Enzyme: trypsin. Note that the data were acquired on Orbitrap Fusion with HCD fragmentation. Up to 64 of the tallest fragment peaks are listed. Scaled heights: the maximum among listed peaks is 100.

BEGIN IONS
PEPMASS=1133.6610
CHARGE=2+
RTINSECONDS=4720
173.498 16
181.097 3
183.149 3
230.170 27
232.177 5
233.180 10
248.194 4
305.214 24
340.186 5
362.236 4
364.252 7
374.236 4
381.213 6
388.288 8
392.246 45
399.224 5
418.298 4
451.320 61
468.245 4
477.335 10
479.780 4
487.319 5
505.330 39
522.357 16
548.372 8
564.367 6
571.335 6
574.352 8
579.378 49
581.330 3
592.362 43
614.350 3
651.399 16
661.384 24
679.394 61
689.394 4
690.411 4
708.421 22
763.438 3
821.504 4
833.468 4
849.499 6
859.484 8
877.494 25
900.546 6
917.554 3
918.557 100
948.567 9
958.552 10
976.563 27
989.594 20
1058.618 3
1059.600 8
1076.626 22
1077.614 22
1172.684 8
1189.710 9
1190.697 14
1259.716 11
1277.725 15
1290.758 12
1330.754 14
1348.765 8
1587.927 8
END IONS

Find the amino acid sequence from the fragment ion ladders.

The precursor, m/z 1133.6610 with charge state 2+, has neutral mass 2265.307 Da.

y ions in order from the C-terminus, measured from water plus a proton (19.018):
y1 451.320: +432.302 = K(+304.21)
y2 522.357: +71.037 = A
y3 579.378: +57.021 = G
y4 708.421: +129.043 = E
y5 821.504: +113.083 = L/I
y6 918.557: +97.053 = P
y7 989.594: +71.037 = A
y8 1076.626: +87.032 = S
y9 1189.710: +113.084 = L/I
y10 1290.758: +101.048 = T
y(n) 1587.927: +297.169 = an open gap
Subtracting the last y ion from MH+: 678.39 = an open gap

b ions, from the N-terminus, starting at a proton (1.007):
b1 392.246: +391.239 = S with the terminal +304.21
b2 505.330: +113.084 = L/I
b3 592.362: +87.032 = S
b4 679.394: +87.032 = S
b6 877.494: +198.100 = perhaps P + T (order unknown)
b7 976.563: +99.069 = V
b8 1077.614: +101.051 = T
b9 1190.697: +113.083 = L/I
b10 1277.725: +87.028 = S
b11 1348.765: +71.040 = A

That gives [TMTpro]-SLSS<198.100>VTLSAPLEGAK[TMTpro]; these steps do not settle the rest. Read L as L or I.

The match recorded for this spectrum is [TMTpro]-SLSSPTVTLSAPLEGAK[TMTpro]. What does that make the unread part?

PT accounts for the 198.100 gap (calc. 198.100).
Its calculated mass is 2265.308 Da, and the precursor gives 2265.307.

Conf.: 0.99
Fragment assignments:
m/z 451.320: y1 +K[TMTpro]
m/z 522.357: y2 +A
m/z 579.378: y3 +G
m/z 708.421: y4 +E
m/z 821.504: y5 +L
m/z 918.557: y6 +P
m/z 989.594: y7 +A
m/z 1076.626: y8 +S
m/z 1189.710: y9 +L
m/z 1290.758: y10 +T
m/z 1587.927: y13 +PTV
m/z 392.246: b1 +[TMTpro]-S
m/z 505.330: b2 +L
m/z 592.362: b3 +S
m/z 679.394: b4 +S
m/z 877.494: b6 +PT
m/z 976.563: b7 +V
m/z 1077.614: b8 +T
m/z 1190.697: b9 +L
m/z 1277.725: b10 +S
m/z 1348.765: b11 +A
m/z 690.411: y4-H2O
m/z 900.546: y6-H2O
m/z 1058.618: y8-H2O
m/z 487.319: b2-H2O
m/z 574.352: b3-H2O
m/z 661.384: b4-H2O
m/z 859.484: b6-H2O
m/z 958.552: b7-H2O
m/z 1059.600: b8-H2O
m/z 1172.684: b9-H2O
m/z 1259.716: b10-H2O
m/z 1330.754: b11-H2O
m/z 364.252: a1
m/z 477.335: a2
m/z 564.367: a3
m/z 651.399: a4
m/z 849.499: a6
m/z 948.567: a7
m/z 340.186: PLE internal
m/z 399.224: PTVT internal
m/z 468.245: PLEGA internal
m/z 305.214: intact tag